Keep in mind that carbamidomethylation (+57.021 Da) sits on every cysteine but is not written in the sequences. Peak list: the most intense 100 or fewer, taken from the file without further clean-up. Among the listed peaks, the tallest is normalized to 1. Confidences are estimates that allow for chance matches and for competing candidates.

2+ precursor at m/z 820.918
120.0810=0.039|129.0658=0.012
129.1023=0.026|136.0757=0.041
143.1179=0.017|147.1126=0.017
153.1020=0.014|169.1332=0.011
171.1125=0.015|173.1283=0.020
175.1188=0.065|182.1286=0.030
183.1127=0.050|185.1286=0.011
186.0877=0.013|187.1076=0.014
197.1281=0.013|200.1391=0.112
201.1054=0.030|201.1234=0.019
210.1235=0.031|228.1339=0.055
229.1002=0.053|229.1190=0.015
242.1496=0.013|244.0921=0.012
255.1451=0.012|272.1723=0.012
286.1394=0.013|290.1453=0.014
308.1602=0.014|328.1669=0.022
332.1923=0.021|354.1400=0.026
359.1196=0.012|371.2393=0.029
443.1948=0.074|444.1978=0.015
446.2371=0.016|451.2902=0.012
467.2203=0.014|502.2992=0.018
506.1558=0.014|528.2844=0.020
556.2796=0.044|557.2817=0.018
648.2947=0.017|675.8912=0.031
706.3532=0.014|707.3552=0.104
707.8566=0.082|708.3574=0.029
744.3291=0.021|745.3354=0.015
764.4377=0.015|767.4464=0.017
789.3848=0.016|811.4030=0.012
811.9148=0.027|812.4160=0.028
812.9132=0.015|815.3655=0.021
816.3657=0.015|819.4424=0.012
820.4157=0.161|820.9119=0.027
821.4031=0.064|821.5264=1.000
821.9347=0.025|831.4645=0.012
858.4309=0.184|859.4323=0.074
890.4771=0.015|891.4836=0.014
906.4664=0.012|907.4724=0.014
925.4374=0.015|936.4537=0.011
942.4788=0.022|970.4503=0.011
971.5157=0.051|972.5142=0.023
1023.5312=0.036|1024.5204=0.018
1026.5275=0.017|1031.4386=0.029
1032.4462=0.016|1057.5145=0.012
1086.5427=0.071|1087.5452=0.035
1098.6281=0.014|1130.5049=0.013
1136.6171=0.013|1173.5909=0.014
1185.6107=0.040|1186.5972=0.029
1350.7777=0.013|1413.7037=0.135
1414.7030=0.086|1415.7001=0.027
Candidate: QVPMVDLPLGATEDR
Match probability: 99%
Mods: none
Elemental formula: C70H117N19O24S
Calculated monoisotopic mass: 1639.8240 Da
Precursor neutral mass: 1639.821 Da
Order not fixed by the main ion series: Q1-V2, P3-M4, P8-L9, G10-E13
Identified fragments: internal GA (129.0658), internal LG-CO (143.1179), internal VP-CO (169.1332), internal LG (171.1125), y1 (175.1188), internal VP (197.1281), a2 (200.1391), internal PM-CO (201.1054), internal DL-CO (201.1234), b2-H2O (210.1235), b2 (228.1339), internal PM (229.1002), internal DL (229.1190), internal LGA (242.1496), y2 (290.1453), b3-NH3 (308.1602), internal VPM (328.1669), internal PMVD (443.1948), internal PMVD+i (444.1978), internal PMVDL (556.2796), internal PMVDL+i (557.2817), y6 (648.2947), y13^2 (707.3552), y13^2+i (707.8566), y13^2+2i (708.3574), prec-H2O^2 (811.9148), prec-H2O^2+i (812.4160), prec-H2O^2+2i (812.9132), y8 (858.4309), y8+i (859.4323), y9 (971.5157), y9+i (972.5142), y10 (1086.5427), y10+i (1087.5452), y11 (1185.6107), y13 (1413.7037), y13+i (1414.7030), y13+2i (1415.7001)

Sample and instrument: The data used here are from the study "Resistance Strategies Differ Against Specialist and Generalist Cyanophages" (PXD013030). Sample conditions: organism: Synechococcus; treatment: cyanophage infection. Protein cleavage by trypsin. Instrument = Q Exactive; fragmentation = HCD.